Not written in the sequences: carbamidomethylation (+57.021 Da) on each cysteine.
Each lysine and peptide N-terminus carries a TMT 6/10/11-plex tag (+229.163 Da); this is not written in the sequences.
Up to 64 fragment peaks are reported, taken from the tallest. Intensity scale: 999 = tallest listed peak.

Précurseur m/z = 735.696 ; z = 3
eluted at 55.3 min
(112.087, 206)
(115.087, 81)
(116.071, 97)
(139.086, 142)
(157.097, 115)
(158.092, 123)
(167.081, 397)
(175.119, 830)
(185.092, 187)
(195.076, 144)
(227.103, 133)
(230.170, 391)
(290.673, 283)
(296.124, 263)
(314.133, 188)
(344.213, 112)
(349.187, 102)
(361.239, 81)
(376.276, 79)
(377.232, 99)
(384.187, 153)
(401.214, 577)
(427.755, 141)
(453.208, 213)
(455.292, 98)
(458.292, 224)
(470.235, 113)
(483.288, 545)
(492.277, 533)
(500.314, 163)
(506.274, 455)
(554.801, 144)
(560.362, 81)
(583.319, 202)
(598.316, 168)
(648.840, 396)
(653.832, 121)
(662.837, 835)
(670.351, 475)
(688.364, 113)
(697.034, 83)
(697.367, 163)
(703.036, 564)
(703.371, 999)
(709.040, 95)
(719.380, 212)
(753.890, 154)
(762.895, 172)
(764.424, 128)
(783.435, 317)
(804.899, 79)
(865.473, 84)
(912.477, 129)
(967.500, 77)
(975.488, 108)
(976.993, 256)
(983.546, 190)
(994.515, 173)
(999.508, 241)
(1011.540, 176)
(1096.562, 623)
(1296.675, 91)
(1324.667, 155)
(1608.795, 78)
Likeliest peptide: NRPPSTEPSEISLS[Phospho]PER
Probability: 0.99
Modifications: phosphorylation on S14
Elemental formula: C87[13C]4H151N25[15N]O35P
Explained intensity: 76%
Backbone bonds with an ion: 10 of 16
Species: Homo sapiens
Ion assignments: 112.087: Imm-R-NH3; 157.097: internal PS-CO; 158.092: y1-NH3; 167.081: internal PS-H2O; 175.119: y1; 185.092: internal PS; 227.103: internal EP; 230.170: cleaved tag; 290.673: b3-NH3(2+); 296.124: internal EPS-H2O; 314.133: internal EPS; 344.213: b1; 384.187: y3-NH3; 401.214: y3; 470.235: y4-H3PO4; 483.288: b2-NH3; 500.314: b2; 506.274: b7(2+); 554.801: b8(2+); 583.319: y5-H3PO4; 598.316: b9(2+); 653.832: b10-H2O(2+); 662.837: b10(2+); 670.351: y6-H3PO4; 703.036: p-H3PO4(3+); 703.371: p-H3PO4(3+) M+1; 719.380: b11(2+); 753.890: b12-H2O(2+); 762.895: b12(2+); 764.424: b5-NH3; 783.435: y7-H3PO4; 865.473: b6-NH3; 912.477: y8-H3PO4; 983.546: a7; 994.515: b7-NH3; 999.508: y9-H3PO4; 1011.540: b7; 1096.562: y10-H3PO4; 1296.675: a10; 1324.667: b10

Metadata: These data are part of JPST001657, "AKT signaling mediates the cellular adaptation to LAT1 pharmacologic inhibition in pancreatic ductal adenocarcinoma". The sample was prepared from Homo sapiens. The proteins underwent trypsin digestion. Acquisition instrument: Q Exactive.